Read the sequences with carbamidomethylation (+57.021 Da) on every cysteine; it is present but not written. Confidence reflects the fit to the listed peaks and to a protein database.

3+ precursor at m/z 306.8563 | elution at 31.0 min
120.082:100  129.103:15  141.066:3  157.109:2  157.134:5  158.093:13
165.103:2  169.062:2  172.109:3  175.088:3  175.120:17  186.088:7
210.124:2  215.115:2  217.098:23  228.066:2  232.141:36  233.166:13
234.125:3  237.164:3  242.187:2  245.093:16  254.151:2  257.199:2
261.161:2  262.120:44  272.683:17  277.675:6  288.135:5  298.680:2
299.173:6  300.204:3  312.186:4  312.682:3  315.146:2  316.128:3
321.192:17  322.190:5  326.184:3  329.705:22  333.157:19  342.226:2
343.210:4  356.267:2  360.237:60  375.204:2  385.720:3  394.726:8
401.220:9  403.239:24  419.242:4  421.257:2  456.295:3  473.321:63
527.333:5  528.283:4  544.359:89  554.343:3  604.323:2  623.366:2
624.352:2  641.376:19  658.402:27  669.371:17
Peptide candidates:
1. LFNAIKGR: low, 50%
2. LFNALKGR: low, 50%
Peaks accounted for, assuming the first: y1 175.12; y2 232.14; y3 360.24; y4 473.32; y4^2 237.16; y5 544.36; y5^2 272.68; y6 658.40; y6^2 329.71; y7^2 403.24; b2 261.16; b3 375.20; y1-H2O 157.11; y1-NH3 158.09; y2-NH3 215.12; y3-H2O 342.23; y3-NH3 343.21; y3-NH3^2 172.11; y4-NH3 456.30; y5-NH3 527.33; y6-NH3 641.38; y6-NH3^2 321.19; y7-NH3^2 394.73; a2 233.17; internal-NA 186.09; internal-FN-CO 234.13; internal-IK 242.19; internal-FN 262.12; internal-NAI 299.17; internal-FNA 333.16; immonium F 120.08

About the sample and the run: Sampled organism(s): Homo sapiens. The protease used was trypsin. The fragmentation method was HCD.